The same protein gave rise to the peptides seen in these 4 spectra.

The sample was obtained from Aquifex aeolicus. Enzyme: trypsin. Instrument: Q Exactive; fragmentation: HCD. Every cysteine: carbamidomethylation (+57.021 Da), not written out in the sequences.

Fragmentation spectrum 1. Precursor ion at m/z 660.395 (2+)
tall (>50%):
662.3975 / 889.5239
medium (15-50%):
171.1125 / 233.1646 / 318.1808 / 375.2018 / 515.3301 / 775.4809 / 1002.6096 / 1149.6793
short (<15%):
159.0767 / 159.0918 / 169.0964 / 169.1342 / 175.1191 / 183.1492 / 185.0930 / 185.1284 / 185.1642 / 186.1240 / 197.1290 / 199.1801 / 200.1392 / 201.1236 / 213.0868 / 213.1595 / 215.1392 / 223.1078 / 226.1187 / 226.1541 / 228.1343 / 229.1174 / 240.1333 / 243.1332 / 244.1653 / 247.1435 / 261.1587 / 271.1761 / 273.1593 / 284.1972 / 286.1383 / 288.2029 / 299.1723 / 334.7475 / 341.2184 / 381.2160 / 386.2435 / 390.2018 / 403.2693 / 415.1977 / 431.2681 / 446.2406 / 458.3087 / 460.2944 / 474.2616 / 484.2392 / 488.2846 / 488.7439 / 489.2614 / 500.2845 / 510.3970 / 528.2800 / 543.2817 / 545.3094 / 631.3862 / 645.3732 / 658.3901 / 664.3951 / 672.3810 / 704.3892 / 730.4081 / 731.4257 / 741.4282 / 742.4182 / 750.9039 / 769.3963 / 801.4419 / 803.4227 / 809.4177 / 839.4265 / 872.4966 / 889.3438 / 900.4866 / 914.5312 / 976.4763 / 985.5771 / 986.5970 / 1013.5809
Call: AVFINIFGGILR
Confidence in the match: confident
Identified fragments: 889.5239 (y8) | 662.3975 (y6) | 1002.6096 (y9) | 318.1808 (b3) | 775.4809 (y7) | 1149.6793 (y10) | 233.1646 (FI-CO internal) | 171.1125 (b2) | 515.3301 (y5) | 375.2018 (FIN internal) | 175.1191 (y1) | 228.1343 (IN internal) | 261.1587 (FI internal) | 200.1392 (IN-CO internal) | 528.2800 (b5-NH3) | 872.4966 (y8-NH3) | 488.2846 (FINI internal) | 458.3087 (y4) | 545.3094 (b5) | 271.1761 (y2-NH3) | 288.2029 (y2) | 403.2693 (a4) | 645.3732 (y6-NH3) | 341.2184 (INI internal) | 658.3901 (b6) | 284.1972 (GIL internal) | 985.5771 (y9-NH3) | 431.2681 (b4) | 247.1435 (VF internal)

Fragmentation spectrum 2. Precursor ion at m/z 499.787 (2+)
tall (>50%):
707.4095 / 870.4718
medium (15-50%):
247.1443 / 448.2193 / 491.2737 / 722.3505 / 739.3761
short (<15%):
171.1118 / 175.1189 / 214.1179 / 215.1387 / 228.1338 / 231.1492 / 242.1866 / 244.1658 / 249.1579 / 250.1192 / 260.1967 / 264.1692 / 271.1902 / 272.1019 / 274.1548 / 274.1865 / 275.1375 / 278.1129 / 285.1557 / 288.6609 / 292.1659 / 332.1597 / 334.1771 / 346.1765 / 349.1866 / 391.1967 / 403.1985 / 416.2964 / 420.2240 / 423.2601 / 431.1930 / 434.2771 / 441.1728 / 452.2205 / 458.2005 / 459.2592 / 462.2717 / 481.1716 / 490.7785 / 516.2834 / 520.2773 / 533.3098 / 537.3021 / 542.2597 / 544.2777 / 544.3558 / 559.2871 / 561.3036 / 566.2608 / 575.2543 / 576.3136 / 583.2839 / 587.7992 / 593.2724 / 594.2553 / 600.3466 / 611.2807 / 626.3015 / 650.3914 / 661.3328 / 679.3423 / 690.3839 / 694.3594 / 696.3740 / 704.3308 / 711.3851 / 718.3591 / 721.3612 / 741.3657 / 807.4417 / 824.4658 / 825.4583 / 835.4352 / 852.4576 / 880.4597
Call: KYGLNYIK
Confidence in the match: confident
Identified fragments: 870.4718 (y7) | 707.4095 (y6) | 739.3761 (b6) | 448.2193 (YGLN internal) | 491.2737 (p-NH3++) | 722.3505 (b6-NH3) | 576.3136 (b5) | 559.2871 (b5-NH3) | 285.1557 (GLN internal) | 260.1967 (y2) | 537.3021 (y4) | 852.4576 (b7) | 423.2601 (y3) | 711.3851 (a6) | 824.4658 (a7) | 275.1375 (b2-NH3) | 650.3914 (y5) | 292.1659 (b2) | 391.1967 (LNY internal) | 278.1129 (NY internal) | 274.1548 (b2-H2O) | 690.3839 (y6-NH3) | 242.1866 (y2-H2O) | 250.1192 (NY-CO internal) | 334.1771 (YGL internal) | 462.2717 (b4) | 264.1692 (a2) | 332.1597 (b3-NH3) | 835.4352 (b7-NH3) | 721.3612 (b6-H2O) | 520.2773 (y4-NH3) | 288.6609 (b5++) | 490.7785 (p-H2O++) | 228.1338 (LN internal) | 349.1866 (b3) | 434.2771 (a4) | 171.1118 (GL internal)

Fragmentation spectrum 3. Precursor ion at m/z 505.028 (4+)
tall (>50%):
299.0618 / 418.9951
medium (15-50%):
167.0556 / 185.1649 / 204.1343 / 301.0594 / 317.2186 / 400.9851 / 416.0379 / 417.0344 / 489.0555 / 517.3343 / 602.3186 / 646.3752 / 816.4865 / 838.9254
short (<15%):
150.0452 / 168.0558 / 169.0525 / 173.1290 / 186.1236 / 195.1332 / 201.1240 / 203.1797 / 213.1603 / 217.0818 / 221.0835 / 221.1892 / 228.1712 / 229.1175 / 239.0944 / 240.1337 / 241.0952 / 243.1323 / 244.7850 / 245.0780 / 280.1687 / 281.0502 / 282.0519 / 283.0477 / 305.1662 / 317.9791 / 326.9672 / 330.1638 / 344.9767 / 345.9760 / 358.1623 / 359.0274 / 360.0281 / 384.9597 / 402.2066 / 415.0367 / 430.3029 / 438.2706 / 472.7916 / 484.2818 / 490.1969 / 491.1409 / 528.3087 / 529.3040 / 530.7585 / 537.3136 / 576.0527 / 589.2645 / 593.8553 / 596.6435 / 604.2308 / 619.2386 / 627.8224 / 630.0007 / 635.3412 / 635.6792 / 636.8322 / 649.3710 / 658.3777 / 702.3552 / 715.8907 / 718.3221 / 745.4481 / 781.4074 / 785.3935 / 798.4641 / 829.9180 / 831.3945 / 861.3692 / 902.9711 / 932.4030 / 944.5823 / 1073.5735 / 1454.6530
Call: IVKDMDELEKAVESLLGK
Confidence in the match: confident
Identified fragments: 204.1343 (y2) | 317.2186 (y3) | 185.1649 (a2) | 838.9254 (y15++) | 517.3343 (y5) | 816.4865 (y8) | 602.3186 (y16+++) | 646.3752 (y6) | 593.8553 (y11++) | 745.4481 (y7) | 635.6792 (y17+++ iso1) | 490.1969 (KDMD internal) | 213.1603 (b2) | 472.7916 (y9++) | 831.3945 (b7) | 430.3029 (y4) | 635.3412 (y17+++) | 186.1236 (y2-H2O) | 658.3777 (y12++) | 781.4074 (y14++) | 715.8907 (y13++) | 636.8322 (b11++) | 829.9180 (y15-H2O++) | 702.3552 (b6) | 944.5823 (y9) | 537.3136 (y10++) | 649.3710 (y12-H2O++) | 528.3087 (y10-H2O++) | 785.3935 (b14-H2O++) | 491.1409 (DMDE internal) | 902.9711 (y16++) | 627.8224 (b11-H2O++) | 798.4641 (y8-H2O) | 358.1623 (DEL internal) | 330.1638 (ESL internal) | 438.2706 (b4-H2O)

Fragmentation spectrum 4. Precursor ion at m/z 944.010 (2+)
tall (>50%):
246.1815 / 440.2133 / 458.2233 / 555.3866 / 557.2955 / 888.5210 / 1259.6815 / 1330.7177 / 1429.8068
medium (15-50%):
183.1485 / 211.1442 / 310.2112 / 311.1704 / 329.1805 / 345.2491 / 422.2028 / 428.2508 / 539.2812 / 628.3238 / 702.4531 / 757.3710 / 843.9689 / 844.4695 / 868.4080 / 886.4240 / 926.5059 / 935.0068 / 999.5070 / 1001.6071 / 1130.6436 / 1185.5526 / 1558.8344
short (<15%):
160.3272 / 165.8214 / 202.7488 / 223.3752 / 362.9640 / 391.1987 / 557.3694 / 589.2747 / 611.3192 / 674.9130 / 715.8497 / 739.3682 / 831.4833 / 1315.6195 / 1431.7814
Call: EAKEVAEELGEFPLVVK
Confidence in the match: confident
Identified fragments: 555.3866 (y5) | 1330.7177 (y12) | 458.2233 (b4) | 888.5210 (y8) | 557.2955 (b5) | 440.2133 (b4-H2O) | 1259.6815 (y11) | 246.1815 (y2) | 1429.8068 (y13) | 1001.6071 (y9) | 1558.8344 (y14) | 702.4531 (y6) | 1130.6436 (y10) | 935.0068 (p-H2O++) | 844.4695 (y15++ iso1) | 345.2491 (y3) | 539.2812 (b5-H2O) | 311.1704 (b3-H2O) | 843.9689 (y15++) | 329.1805 (b3) | 628.3238 (b6) | 1185.5526 (b11) | 757.3710 (b7) | 999.5070 (b9) | 211.1442 (PL internal) | 886.4240 (b8) | 868.4080 (b8-H2O) | 310.2112 (PLV internal) | 428.2508 (AKEV internal) | 183.1485 (PL-CO internal) | 1315.6195 (b12-NH3) | 739.3682 (b7-H2O) | 831.4833 (y7)

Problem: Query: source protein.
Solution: Succinate--CoA ligase [ADP-forming] subunit beta (sucC, O67546).

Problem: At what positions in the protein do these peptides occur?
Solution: EAKEVAEELGEFPLVVK (30-46), IVKDMDELEKAVESLLGK (62-79), KYGLNYIK (243-250), AVFINIFGGILR (309-320).

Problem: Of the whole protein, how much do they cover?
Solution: 55 out of 385 residues (14%).